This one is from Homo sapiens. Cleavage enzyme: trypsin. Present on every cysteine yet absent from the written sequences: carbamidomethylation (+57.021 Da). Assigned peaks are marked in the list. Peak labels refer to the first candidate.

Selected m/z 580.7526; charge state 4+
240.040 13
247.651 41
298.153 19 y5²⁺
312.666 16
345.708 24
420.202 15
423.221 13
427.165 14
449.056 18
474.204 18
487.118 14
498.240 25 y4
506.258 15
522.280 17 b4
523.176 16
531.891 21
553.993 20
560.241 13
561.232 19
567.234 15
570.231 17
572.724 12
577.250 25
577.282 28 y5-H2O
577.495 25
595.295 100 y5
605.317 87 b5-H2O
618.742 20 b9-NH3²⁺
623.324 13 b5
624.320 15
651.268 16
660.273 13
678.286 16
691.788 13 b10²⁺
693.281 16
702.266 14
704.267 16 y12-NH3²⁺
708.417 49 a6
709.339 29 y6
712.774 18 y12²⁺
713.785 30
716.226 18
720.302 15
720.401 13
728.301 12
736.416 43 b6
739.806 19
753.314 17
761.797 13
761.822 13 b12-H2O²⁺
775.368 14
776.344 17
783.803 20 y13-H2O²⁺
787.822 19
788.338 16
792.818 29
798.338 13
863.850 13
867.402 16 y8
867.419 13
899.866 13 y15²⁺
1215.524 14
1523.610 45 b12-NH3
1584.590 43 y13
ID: RHEVTICNY(ph)EASANPADHR
ID confidence: very high
Chemical formula: C92H143N32O35PS
Theoretical neutral mass: 2318.9852 Da
Bond coverage: 9 of 18
Source protein: PITH domain-containing protein 1 (PITHD1, Q9GZP4)
Location: 181-199
Organism: Homo sapiens
Neutral mass: 2318.981 Da
Order taken from the database: R1-V4, N8-E10, S12-A13, A16-R19